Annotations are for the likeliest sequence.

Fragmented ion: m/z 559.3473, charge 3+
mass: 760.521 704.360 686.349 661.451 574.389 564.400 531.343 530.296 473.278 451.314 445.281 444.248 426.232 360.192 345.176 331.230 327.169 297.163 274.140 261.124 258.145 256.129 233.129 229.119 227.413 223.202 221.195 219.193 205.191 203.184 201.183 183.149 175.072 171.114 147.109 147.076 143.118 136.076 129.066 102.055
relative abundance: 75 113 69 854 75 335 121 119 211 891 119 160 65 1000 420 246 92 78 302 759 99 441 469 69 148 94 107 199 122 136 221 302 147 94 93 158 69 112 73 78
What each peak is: 451.314 y1+, 564.400 y2+, 661.451 y3+, 331.230 y3++, 760.521 y4+, 175.072 b2+, 274.140 b3+, 345.176 b4+, 444.248 b5+, 704.360 b7+, 256.129 b3-H2O+, 327.169 b4-H2O+, 426.232 b5-H2O+, 686.349 b7-H2O+, 147.076 a2+, 143.118 internal VA-CO, 171.114 internal VA, 233.129 internal PY-CO, 258.145 internal SVA, 261.124 internal PY, 360.192 internal VPY, 136.076 Imm-Y
What it could be:
1) SSVAVPYVIVPLK(+304.21): 0.99
Modifications: an iTRAQ 8-plex tag on K13
Chemical formula: C73[13C]7H134N17[15N]O20
Precursor error: -1.6 ppm
Intensity explained: 75%
Neutral mass: 1675.020 Da
Residues the ladder does not order: P6-Y7, V8-I9

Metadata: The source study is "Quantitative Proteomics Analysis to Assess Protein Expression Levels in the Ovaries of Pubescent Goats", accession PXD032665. Sample organism: Capra hircus. Conditions of this sample: strain: Anhui white goat; material: ovary; itraq mix: prepubertal and pubertal ovaries. Proteins were subjected to digestion with trypsin. Instrument of acquisition: Q Exactive HF.